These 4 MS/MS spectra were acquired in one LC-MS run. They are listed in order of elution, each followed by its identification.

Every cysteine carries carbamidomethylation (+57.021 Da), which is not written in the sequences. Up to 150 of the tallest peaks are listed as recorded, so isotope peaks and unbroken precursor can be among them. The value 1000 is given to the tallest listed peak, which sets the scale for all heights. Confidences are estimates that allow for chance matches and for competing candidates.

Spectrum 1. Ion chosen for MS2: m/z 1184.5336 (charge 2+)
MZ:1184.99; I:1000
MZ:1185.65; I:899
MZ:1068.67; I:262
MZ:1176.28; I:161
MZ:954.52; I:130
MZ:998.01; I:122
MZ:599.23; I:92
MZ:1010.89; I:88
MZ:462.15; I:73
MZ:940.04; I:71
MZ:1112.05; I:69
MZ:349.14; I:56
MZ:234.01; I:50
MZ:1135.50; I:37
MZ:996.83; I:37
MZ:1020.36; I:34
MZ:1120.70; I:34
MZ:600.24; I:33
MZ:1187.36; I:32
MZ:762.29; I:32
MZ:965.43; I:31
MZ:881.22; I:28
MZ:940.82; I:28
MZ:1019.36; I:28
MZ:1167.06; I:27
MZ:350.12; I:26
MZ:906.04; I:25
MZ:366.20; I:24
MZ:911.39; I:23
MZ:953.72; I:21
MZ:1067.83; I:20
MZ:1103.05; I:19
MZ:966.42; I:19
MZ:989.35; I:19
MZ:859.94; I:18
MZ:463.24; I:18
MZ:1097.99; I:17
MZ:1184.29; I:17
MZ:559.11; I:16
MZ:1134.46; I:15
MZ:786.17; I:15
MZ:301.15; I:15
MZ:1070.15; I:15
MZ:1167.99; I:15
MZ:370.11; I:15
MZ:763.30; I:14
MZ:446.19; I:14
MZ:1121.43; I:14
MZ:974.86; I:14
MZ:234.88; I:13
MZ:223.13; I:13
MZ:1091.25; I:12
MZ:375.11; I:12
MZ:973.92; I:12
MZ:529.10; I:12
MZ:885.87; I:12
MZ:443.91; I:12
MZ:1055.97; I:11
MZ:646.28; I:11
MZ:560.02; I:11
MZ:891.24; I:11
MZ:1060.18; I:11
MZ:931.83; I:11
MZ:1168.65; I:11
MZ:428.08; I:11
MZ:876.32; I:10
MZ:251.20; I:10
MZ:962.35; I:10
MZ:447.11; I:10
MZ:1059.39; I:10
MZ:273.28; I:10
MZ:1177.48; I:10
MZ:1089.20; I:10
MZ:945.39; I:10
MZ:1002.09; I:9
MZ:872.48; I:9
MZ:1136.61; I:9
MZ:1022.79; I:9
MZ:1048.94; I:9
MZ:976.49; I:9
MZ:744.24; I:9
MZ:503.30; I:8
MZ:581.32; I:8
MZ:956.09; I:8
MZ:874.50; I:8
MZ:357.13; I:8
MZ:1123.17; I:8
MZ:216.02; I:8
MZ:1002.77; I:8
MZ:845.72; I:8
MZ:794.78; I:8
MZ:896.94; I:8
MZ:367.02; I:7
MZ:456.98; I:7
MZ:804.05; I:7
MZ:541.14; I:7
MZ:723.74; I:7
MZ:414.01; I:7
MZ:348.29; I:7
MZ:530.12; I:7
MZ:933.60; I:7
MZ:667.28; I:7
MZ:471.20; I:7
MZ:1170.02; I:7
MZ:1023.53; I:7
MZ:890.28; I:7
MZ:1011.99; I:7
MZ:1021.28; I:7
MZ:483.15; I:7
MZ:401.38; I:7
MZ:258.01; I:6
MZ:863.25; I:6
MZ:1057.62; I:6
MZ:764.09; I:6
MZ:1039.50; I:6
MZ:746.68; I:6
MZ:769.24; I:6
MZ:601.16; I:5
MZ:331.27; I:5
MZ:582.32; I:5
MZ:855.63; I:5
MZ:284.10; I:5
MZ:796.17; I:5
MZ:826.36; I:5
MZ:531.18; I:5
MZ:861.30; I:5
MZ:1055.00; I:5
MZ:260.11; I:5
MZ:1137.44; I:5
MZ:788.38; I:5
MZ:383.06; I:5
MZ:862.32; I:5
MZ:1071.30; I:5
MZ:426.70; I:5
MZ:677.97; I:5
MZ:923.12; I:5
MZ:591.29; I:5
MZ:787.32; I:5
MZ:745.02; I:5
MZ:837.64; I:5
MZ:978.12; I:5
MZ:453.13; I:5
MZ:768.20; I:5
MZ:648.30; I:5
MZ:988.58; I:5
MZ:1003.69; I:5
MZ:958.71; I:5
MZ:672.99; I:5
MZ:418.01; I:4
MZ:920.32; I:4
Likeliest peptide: GMADAISYRGPDDEQYHIDSK, 99%
Bonds covered: 12 of 20
Peak assignments: 234.01 y2; 349.14 y3; 462.15 y4; 599.23 y5; 762.29 y6; 890.28 y7; 1019.36 y8; 1134.46 y9; 375.11 b4; 559.11 b6; 646.28 b7; 965.43 b9; 1010.89 b18(2+); 216.02 y2-H2O; 357.13 b4-H2O; 428.08 b5-H2O; 541.14 b6-H2O; 1176.28 precursor-NH3(2+); 463.24 y4 iso1; 600.24 y5 iso1; 763.30 y6 iso1; 966.42 b9 iso1

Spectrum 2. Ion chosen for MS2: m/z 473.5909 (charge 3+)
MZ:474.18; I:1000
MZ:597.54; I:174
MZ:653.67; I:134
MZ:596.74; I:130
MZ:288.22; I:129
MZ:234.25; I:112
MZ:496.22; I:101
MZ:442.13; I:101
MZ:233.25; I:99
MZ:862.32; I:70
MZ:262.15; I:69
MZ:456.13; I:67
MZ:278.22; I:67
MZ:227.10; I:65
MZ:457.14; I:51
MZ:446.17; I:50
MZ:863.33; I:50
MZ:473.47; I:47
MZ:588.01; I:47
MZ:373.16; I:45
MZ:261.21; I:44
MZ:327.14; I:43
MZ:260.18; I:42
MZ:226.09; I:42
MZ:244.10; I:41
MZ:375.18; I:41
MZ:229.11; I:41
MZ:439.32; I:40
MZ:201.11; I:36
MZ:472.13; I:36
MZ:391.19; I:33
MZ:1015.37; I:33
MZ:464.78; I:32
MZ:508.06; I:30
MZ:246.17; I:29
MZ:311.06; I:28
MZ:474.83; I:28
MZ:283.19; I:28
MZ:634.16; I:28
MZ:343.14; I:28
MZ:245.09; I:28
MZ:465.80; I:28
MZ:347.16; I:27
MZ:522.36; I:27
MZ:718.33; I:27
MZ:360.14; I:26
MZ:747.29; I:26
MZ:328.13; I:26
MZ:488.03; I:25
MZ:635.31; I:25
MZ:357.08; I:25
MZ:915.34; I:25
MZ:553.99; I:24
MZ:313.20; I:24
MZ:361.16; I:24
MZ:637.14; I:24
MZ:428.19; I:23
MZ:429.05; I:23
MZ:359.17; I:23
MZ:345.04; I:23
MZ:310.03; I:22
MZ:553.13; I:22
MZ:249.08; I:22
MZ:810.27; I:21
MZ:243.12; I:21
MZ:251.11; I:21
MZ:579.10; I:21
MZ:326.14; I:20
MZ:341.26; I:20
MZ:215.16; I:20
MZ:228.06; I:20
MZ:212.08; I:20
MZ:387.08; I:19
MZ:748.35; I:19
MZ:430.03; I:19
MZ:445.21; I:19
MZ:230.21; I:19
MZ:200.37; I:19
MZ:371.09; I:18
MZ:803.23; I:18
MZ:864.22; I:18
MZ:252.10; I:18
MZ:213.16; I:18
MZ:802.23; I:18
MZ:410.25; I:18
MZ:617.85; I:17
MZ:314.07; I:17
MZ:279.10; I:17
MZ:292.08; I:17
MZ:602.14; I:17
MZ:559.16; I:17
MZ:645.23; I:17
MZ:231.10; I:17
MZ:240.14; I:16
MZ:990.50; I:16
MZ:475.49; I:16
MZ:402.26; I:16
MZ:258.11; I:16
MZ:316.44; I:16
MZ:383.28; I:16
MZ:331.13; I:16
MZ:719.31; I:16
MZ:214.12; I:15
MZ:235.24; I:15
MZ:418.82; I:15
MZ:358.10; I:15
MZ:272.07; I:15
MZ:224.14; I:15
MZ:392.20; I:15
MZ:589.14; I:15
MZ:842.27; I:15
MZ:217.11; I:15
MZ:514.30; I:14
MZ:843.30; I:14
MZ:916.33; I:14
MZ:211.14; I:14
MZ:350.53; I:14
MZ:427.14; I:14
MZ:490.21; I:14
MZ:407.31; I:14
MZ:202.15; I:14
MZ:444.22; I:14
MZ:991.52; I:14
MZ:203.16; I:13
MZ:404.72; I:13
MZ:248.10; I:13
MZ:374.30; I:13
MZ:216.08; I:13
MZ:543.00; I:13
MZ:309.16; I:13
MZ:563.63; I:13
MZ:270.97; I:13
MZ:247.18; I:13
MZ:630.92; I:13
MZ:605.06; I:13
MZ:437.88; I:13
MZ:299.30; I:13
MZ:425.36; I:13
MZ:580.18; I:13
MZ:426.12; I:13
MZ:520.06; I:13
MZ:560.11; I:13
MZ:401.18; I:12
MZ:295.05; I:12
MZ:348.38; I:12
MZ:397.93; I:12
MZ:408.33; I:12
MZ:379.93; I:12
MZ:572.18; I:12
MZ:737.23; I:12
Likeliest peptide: IISDKDLNEIMK, 99%
Bonds covered: 8 of 11
Peak assignments: 278.22 y2; 391.19 y3; 634.16 y5; 747.29 y6; 862.32 y7; 990.50 y8; 496.22 y8(2+); 596.74 y10(2+); 653.67 y11(2+); 227.10 b2; 863.33 y7 iso1

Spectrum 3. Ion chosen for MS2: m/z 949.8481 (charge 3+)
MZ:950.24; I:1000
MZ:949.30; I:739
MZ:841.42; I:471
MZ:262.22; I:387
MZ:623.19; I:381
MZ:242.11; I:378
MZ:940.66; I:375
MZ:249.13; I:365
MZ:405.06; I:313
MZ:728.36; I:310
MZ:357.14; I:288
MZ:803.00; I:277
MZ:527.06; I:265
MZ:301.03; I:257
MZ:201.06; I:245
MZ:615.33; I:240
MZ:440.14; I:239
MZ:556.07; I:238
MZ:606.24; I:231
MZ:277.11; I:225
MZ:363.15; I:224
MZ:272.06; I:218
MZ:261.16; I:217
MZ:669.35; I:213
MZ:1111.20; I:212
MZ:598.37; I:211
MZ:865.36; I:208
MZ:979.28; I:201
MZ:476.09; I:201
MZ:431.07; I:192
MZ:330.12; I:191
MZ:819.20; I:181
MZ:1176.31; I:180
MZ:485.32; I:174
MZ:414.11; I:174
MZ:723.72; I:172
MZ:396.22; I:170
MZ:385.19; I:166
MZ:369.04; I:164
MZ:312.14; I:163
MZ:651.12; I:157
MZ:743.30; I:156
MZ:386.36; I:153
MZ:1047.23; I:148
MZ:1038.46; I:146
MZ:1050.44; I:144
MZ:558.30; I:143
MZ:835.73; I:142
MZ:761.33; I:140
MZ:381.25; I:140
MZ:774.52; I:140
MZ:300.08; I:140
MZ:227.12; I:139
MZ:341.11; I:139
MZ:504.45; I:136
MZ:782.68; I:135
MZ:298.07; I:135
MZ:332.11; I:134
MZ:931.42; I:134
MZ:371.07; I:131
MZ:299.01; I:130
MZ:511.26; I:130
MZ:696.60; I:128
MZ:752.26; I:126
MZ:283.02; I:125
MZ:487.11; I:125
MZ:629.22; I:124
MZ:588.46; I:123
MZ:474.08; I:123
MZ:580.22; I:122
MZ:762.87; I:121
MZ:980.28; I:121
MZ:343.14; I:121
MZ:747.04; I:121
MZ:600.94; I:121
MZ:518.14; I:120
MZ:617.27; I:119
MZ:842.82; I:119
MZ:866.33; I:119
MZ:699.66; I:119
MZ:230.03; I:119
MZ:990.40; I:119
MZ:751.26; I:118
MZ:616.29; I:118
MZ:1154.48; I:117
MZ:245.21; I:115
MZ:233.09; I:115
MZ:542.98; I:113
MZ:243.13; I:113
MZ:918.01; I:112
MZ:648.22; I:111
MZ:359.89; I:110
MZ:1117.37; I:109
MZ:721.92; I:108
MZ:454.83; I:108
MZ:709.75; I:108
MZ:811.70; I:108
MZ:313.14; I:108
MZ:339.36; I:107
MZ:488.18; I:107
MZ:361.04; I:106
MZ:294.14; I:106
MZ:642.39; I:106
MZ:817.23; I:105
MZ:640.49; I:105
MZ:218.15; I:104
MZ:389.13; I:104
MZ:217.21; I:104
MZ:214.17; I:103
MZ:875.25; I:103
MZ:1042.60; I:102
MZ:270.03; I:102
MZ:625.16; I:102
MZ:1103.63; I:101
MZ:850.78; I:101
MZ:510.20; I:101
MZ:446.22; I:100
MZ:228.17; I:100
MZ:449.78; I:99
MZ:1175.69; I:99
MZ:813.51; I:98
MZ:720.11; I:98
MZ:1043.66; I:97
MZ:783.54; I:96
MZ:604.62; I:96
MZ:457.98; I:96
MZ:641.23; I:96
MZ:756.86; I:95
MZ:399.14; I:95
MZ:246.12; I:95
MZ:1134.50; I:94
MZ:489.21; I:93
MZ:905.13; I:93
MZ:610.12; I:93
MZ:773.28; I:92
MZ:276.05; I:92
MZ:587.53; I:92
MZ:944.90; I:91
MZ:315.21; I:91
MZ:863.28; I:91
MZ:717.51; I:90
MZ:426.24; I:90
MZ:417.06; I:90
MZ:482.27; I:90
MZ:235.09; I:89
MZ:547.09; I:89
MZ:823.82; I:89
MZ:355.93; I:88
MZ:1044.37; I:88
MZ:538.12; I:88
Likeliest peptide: TGAIAIAAITSCTNTSNPYVLIGAGLVAK, 99%
Bonds covered: 13 of 28
Peak assignments: 218.15 y2; 558.30 y6; 615.33 y7; 728.36 y8; 841.42 y9; 940.66 y10; 1103.63 y11; 230.03 b3; 343.14 b4; 414.11 b5; 598.37 b7; 669.35 b8; 723.72 b15(2+); 616.29 y7 iso1

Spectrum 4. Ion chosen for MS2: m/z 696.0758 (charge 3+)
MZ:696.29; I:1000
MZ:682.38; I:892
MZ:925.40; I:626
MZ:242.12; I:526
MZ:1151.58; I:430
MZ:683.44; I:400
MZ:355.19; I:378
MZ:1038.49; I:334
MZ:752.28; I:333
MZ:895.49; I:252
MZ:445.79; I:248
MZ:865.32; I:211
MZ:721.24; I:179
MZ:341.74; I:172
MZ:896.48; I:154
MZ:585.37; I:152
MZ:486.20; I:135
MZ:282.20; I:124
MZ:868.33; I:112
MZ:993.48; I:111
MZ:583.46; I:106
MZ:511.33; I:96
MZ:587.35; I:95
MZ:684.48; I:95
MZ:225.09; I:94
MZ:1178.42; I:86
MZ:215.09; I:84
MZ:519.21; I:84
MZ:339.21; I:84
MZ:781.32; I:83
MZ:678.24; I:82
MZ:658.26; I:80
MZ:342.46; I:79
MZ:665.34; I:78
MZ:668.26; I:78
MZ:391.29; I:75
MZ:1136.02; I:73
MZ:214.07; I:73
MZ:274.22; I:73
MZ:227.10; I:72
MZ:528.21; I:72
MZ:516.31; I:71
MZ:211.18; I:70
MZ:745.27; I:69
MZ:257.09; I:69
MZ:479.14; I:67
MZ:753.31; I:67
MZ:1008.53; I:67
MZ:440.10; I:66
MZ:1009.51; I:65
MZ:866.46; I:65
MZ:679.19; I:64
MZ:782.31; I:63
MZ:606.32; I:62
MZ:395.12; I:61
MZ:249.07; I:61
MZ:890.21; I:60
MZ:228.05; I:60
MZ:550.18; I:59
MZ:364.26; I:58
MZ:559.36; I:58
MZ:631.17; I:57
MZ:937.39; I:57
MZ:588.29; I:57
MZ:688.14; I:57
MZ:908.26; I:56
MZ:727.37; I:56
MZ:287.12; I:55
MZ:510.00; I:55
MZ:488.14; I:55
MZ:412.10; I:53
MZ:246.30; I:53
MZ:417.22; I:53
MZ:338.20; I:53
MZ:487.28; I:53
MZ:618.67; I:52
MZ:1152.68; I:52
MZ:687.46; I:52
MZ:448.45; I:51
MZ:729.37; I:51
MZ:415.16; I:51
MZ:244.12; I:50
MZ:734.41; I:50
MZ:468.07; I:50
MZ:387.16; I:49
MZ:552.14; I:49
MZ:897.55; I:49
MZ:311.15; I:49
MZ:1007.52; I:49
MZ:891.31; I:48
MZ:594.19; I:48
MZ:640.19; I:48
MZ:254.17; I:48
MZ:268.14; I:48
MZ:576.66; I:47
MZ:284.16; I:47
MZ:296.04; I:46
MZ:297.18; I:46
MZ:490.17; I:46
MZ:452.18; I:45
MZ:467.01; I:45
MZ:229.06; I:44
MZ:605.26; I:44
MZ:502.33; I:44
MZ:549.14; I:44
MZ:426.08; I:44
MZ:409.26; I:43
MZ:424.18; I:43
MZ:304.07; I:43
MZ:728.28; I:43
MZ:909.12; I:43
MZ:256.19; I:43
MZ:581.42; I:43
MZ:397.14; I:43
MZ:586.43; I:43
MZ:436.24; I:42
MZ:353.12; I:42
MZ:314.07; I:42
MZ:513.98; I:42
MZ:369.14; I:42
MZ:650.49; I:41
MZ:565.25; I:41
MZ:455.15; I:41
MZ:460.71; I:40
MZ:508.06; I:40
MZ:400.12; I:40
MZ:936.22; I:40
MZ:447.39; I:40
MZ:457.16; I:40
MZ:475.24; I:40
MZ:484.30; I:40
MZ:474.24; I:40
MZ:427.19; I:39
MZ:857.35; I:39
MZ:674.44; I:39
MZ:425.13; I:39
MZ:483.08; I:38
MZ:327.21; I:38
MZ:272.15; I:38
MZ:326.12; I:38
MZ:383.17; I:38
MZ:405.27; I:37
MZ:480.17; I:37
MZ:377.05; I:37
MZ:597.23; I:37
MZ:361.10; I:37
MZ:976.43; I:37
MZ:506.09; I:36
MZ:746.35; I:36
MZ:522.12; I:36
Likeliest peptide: GIPLAYAAASYLNVPVVIVR, 99%
Bonds covered: 10 of 19
Peak assignments: 274.22 y2; 387.16 y3; 486.20 y4; 585.37 y5; 682.38 y6; 341.74 y6(2+); 781.32 y7; 391.29 y7(2+); 895.49 y8; 1008.53 y9; 268.14 b3; 452.18 b5; 668.26 b7-H2O; 658.26 a7; 587.35 b12-H2O(2+) or a6; 487.28 y4 iso1; 683.44 y6 iso1; 896.48 y8 iso1

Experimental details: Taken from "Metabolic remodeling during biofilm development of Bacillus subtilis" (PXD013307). Taxon: Bacillus subtilis subsp. subtilis NCIB 3610 = ATCC 6051 = DSM 10. Protease for the digest: trypsin. Fragmentation: HCD. Fragment m/z values are accurate only to about 0.5.